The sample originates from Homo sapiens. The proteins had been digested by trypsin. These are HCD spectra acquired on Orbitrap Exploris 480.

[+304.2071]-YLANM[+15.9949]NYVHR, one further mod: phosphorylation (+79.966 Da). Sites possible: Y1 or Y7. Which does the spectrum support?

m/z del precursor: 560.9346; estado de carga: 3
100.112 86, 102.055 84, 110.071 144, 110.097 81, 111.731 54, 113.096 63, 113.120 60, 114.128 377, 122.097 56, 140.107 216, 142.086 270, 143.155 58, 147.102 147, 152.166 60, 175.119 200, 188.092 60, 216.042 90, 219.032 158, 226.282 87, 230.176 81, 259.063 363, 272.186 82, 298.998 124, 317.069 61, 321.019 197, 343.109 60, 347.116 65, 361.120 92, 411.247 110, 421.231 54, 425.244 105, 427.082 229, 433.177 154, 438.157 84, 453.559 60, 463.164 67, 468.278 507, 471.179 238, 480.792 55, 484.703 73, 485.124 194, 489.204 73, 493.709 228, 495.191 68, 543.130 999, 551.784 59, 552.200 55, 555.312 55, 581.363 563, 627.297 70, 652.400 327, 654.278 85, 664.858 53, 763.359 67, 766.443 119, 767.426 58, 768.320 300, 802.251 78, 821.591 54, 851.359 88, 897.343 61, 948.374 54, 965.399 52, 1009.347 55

Site: Y7. Peptide: [+304.2071]-YLANM[+15.9949]NY[+79.9663]VHR. ion(s): b1+ at 468.278, b2+ at 581.363 and b3+ at 652.400 | fits: Y7 | does not fit: Y1.

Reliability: 99%
Ion assignments: 581.363 = b2+ | 468.278 = b1+ | 652.400 = b3+ | 768.320 = y5+ | 175.119 = y1+ | 110.071 = immonium H | 766.443 = b4+ | 411.247 = y3+ | 216.042 = immonium Y(ph) | 851.359 = y6-CH4SO+ | 654.278 = y4+ | 965.399 = y7-CH4SO+